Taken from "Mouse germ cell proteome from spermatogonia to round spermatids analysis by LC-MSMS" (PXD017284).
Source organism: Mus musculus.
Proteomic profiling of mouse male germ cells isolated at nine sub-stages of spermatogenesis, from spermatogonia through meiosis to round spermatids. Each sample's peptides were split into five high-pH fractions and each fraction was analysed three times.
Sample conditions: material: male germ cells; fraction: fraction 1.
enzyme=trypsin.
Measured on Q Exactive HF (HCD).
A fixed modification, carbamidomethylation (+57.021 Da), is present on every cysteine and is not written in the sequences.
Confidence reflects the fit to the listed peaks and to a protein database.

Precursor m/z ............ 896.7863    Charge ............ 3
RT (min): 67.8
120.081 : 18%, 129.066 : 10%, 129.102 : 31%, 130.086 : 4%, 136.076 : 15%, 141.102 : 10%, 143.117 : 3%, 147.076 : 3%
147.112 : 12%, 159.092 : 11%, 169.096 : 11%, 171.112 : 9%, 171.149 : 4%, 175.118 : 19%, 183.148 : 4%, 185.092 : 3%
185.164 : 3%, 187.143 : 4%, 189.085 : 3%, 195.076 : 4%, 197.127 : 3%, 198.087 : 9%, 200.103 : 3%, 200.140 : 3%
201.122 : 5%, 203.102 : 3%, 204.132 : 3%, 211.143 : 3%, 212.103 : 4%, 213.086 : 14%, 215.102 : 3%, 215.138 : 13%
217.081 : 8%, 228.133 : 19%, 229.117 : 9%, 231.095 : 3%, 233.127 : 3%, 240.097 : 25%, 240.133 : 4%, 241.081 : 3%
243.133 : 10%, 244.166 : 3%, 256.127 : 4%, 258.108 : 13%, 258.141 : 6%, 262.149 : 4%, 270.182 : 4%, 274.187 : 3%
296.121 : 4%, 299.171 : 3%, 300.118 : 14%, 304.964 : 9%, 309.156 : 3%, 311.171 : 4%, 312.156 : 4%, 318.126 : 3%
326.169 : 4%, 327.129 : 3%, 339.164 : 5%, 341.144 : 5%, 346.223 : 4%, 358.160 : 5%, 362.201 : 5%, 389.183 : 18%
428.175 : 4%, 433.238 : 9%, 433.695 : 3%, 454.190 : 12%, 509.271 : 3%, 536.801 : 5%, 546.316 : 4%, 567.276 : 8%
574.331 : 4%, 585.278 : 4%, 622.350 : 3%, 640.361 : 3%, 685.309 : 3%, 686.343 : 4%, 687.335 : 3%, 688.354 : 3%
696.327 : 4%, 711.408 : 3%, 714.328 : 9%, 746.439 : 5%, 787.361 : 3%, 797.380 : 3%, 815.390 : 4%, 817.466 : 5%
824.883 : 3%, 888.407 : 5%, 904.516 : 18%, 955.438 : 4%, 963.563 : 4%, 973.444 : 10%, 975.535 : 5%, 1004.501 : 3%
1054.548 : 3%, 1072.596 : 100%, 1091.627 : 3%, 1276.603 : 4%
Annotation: 147.112 = y(1)+ +K, 362.201 = y(3)+ +SQ, 433.238 = y(4)+ +A, 546.316 = y(5)+ +L, 746.439 = y(7)+ +SL, 817.466 = y(8)+ +A, 904.516 = y(9)+ +S, 975.535 = y(10)+ +A, 1072.596 = y(11)+ +P, 536.801 = y(11)++, 258.108 = b(2)+ +EQ, 585.278 = b(5)+ +VDL, 714.328 = b(6)+ +E, 973.444 = b(9)+ +TSA, 129.102 = y(1)-H2O+, 130.086 = y(1)-NH3+, 258.141 = y(2)-NH3+, 240.097 = b(2)-H2O+, 241.081 = b(2)-NH3+, 339.164 = b(3)-H2O+, 454.190 = b(4)-H2O+, 567.276 = b(5)-H2O+, 696.327 = b(6)-H2O+, 955.438 = b(9)-H2O+, 256.127 = internal PAS, 299.171 = internal AVQ, 300.118 = internal ETS-H2O, 318.126 = internal ETS, 358.160 = internal DLE
Interpretation: EQVDLETSAVQSETVPASASLLASQK
Confidence: 0.99
Formula: C113H190N30O45; Calculated mass: 2687.3501 Da; Precursor mass error: -4.9 ppm; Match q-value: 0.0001; Protein match: Poly(A) polymerase alpha (Papola, Q61183); Residues: 684-709; Species: Mus musculus; Observed mass: 2687.337 Da; Stretches of unproven order: E1-Q2, V3-L5, T7-A9, V10-V15, S20-L21, S24-Q25